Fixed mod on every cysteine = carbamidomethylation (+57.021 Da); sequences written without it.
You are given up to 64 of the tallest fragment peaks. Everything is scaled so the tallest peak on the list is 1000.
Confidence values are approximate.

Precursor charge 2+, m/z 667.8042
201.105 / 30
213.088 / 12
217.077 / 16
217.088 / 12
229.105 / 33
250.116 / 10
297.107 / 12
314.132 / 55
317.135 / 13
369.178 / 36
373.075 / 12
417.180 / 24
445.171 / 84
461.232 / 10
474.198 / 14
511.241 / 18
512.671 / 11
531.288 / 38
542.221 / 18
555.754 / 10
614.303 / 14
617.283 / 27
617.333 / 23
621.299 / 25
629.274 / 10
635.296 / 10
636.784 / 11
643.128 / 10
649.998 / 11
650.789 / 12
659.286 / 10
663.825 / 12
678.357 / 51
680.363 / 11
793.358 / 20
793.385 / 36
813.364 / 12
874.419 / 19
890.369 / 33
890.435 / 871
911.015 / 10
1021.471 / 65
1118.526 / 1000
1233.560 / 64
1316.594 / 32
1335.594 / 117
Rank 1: TDPMPDFNLER
Confidence: very high, 99%
Modified residues: none
Monoisotopic mass: 1333.5973 Da
Error: -2.5 ppm
Explained intensity: 80%
Source protein: Lipocalin family protein (Amuc_1177, B2URB7)
Organism: Akkermansia muciniphila
Stretches of unproven order: N8-R11
Explained peaks: 213.088 internal DP | 314.132 b3+ | 417.180 a4+ | 445.171 b4+ | 474.198 internal PDFN | 511.241 y8++ | 531.288 y4+ | 542.221 b5+ | 617.283 y10++ | 659.286 precursor-NH3++ | 678.357 y5+ | 793.385 y6+ | 890.435 y7+ | 1021.471 y8+ | 1118.526 y9+ | 1233.560 y10+

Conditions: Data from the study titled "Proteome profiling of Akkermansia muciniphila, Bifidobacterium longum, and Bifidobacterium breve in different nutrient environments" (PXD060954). The sample is from Akkermansia muciniphila ATCC BAA-835. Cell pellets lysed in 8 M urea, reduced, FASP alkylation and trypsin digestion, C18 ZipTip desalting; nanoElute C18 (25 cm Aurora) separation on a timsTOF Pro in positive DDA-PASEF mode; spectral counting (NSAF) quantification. Recorded for this sample: strain: ATCC BAA-835; treatment: monoculture; medium: BHI base medium; material: cell pellet; time: 24 h. Digest: trypsin. Source instrument: timsTOF Pro.